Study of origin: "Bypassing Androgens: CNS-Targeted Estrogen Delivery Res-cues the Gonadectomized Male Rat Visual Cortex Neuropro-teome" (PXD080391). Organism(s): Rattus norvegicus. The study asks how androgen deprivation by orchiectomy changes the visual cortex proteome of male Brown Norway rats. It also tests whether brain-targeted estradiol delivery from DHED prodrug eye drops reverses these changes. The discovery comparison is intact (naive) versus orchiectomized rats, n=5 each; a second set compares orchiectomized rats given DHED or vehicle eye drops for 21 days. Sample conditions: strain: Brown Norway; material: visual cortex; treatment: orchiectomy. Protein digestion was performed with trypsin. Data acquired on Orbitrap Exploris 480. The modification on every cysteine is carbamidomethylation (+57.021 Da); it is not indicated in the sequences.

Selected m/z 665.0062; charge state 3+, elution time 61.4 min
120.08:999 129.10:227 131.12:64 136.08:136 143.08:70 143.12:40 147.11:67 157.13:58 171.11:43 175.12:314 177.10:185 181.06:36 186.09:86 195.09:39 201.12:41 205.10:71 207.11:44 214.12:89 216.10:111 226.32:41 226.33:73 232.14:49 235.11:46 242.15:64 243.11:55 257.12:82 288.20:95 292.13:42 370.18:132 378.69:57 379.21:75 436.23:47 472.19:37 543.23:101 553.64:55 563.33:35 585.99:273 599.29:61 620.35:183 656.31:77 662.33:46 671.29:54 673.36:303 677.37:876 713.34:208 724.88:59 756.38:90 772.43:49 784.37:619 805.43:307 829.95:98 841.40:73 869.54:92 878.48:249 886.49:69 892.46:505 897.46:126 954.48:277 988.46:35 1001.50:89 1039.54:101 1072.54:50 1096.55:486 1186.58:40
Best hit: LQHGYNAIGFSQGGQFLR
Chance of being right: 99%
Other candidates: -
Modifications: none; Elemental formula: C90H133N27O25; Theoretical neutral mass: 1991.9966 Da; Share of listed intensity explained: 69%; Backbone bonds with an ion: 15 of 17; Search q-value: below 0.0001; From protein: Palmitoyl-protein thioesterase 1 (Ppt1, P45479); Protein positions: 105-122; Organism: Rattus norvegicus; Measured neutral mass: 1991.997 Da
Labelled peaks: 120.08: imm F | 136.08: imm Y | 143.12: internal IG-CO | 171.11: internal IG | 175.12: y1 | 177.10: internal GF-CO | 186.09: internal NA | 195.09: internal HG | 205.10: internal GF | 207.11: internal FS-CO | 216.10: internal SQ | 235.11: internal FS | 242.15: b2 | 243.11: internal QGG | 288.20: y2 | 292.13: internal GFS | 379.21: b3 | 436.23: b4 | 472.19: internal HGYN | 563.33: y4 | 599.29: b5 | 620.35: y5 | 677.37: y6 | 713.34: b6 | 756.38: a7 | 784.37: b7 | 805.43: y7 | 892.46: y8 | 897.46: b8 | 954.48: b9 | 1039.54: y9 | 1096.55: y10